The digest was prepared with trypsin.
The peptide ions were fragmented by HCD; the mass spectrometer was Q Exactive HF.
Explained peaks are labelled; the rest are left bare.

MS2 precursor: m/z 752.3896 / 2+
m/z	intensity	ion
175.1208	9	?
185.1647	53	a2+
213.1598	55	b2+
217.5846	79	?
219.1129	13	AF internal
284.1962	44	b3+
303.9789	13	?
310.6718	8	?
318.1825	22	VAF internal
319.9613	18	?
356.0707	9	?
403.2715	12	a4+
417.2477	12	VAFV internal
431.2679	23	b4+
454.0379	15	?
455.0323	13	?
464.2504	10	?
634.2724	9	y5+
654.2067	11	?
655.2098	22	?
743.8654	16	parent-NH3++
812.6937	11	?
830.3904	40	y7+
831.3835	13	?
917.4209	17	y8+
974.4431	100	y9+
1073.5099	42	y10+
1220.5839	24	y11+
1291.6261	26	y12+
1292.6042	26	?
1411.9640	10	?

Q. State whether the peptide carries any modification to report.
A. No modification to report.

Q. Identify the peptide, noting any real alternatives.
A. IVAFVGSPVEDNEK - 0.99